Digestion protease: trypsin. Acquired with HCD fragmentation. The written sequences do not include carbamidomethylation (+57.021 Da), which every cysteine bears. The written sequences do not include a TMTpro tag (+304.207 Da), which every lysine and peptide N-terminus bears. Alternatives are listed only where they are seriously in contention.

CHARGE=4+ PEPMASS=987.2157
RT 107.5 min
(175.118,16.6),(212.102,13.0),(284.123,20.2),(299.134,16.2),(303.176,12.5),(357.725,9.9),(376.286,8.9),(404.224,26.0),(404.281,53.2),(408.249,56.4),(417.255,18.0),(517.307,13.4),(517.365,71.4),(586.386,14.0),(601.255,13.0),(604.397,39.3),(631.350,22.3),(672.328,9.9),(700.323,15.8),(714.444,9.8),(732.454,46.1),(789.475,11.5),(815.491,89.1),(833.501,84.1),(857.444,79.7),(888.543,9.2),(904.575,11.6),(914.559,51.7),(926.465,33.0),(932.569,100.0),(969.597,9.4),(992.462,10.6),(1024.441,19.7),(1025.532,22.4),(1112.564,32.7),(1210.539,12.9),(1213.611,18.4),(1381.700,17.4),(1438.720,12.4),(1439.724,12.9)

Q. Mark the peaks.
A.
175.12,y1
303.18,y2
404.22,y3
517.31,y4
631.35,y5
857.44,y7
1024.44,y8
1210.54,y10
404.28,b1
517.37,b2
604.40,b3
732.45,b4
833.50,b5
932.57,b6
926.47,y8-H3PO4
1025.53,y9-H3PO4
1112.56,y10-H3PO4
1213.61,y11-H3PO4
1381.70,y13-H3PO4
1438.72,y14-H3PO4
586.39,b3-H2O
714.44,b4-H2O
815.49,b5-H2O
914.56,b6-H2O
376.29,a1
904.58,a6
284.12,internal PAD
1439.72,y14-H3PO4 iso1

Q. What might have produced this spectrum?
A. VLSQTVPSSGTNGVSM(+15.99)PADCTGPATSVS(+79.97)PENLTQR 0.99

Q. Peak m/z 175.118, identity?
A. Peak at m/z 175.118, assigned y1: the last residue (R), charge 1+.

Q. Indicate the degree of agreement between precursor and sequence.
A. Expected m/z 987.2187; deviation -3.1 ppm.